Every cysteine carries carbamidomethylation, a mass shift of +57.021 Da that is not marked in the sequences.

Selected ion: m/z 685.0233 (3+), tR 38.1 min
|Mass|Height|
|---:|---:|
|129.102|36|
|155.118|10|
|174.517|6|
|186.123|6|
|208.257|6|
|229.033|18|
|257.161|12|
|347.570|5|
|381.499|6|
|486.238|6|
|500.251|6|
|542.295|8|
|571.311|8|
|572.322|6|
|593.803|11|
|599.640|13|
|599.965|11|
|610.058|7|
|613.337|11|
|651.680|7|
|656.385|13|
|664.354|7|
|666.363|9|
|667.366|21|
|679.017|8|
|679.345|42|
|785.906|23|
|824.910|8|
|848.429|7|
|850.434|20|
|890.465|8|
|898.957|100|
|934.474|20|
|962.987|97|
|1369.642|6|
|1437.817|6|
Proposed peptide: KGAPEGVIDRCTHIRVGST - fairly confident, 90%
Formula: C85H145N29O28S
Error: -2.6 ppm
Bond coverage: 6 of 18
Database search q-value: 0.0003
From protein: Sarcoplasmic/endoplasmic reticulum calcium ATPase 2 (ATP2A2, P16615)
Location: 514-532
Protein's organism: Homo sapiens
Order not fixed by the main ion series: G6-D9, R10-T19
Assignments: {"186.123": "b2", "257.161": "b3", "593.803": "y10++", "599.640": "y16+++", "679.017": "precursor-H2O+++", "679.345": "precursor-NH3+++", "785.906": "y14++", "850.434": "y15++", "898.957": "y16++", "934.474": "y17++", "962.987": "y18++"}

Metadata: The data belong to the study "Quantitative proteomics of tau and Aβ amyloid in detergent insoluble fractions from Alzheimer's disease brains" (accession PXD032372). The sample was prepared from Homo sapiens. Enzymatic digestion was performed using Lys-N. Tandem mass spectra were obtained on Orbitrap Eclipse by means of HCD fragmentation.